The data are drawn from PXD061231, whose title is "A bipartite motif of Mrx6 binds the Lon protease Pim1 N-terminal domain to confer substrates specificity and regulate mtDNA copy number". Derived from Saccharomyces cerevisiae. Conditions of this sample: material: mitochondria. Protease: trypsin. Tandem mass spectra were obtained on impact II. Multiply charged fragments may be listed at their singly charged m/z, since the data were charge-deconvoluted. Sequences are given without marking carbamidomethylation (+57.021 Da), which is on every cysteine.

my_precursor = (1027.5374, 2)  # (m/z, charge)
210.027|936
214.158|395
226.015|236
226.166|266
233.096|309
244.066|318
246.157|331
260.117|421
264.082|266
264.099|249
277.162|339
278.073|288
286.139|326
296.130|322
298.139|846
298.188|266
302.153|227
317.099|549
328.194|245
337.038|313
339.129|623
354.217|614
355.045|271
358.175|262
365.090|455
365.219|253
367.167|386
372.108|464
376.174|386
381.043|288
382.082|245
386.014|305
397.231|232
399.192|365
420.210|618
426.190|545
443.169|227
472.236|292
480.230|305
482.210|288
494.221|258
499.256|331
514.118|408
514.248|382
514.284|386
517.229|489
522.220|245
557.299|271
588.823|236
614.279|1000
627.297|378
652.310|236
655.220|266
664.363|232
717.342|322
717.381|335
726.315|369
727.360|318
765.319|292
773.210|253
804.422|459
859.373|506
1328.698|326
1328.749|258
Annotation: 420.210 -> y4, 517.229 -> b5, 557.299 -> y11-H2O++, 614.279 -> b6, 664.363 -> y13++, 717.381 -> y7, 727.360 -> b7, 804.422 -> y8
Ranking:
1) NSDISPIPVLVDSPTVSEGK (prob. 90%)
Mods: none
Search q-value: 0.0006
Species: Saccharomyces cerevisiae
Residues the ladder does not order: N1-S5, P8-D12, P14-V16, S17-K20